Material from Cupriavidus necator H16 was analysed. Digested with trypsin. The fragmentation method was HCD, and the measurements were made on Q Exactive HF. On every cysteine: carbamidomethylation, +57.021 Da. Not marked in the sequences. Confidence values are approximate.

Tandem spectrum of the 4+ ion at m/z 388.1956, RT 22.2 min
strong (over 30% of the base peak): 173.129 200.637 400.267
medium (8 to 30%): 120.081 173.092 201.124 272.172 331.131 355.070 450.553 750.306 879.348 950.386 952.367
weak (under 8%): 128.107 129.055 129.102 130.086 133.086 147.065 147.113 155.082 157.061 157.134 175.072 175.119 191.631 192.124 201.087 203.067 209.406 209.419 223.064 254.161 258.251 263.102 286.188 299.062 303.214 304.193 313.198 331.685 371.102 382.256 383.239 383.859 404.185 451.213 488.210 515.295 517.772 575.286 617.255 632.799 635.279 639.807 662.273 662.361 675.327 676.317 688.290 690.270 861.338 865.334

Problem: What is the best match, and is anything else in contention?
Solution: SLAEDRSEFDPRK - almost certain, 99%

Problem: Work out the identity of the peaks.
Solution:
- 147.113: y(1)
- 303.214: y(2)
- 400.267: y(3)
- 200.637: y(3)^2
- 515.295: y(4)
- 662.361: y(5)
- 331.685: y(5)^2
- 517.772: y(8)^2
- 575.286: y(9)^2
- 383.859: y(9)^3
- 639.807: y(10)^2
- 675.327: y(11)^2
- 450.553: y(11)^3
- 201.124: b(2)
- 129.102: y(1)-18
- 130.086: y(1)-17
- 286.188: y(2)-17
- 382.256: y(3)-18
- 383.239: y(3)-17
- 192.124: y(3)-17^2
- 173.129: a(2)
- 173.092: int(AE-28)
- 201.087: int(AE)
- 254.161: int(PR)
- 263.102: int(FD)
- 488.210: int(EDRS)
- 120.081: imm. F

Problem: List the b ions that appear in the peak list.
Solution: b2.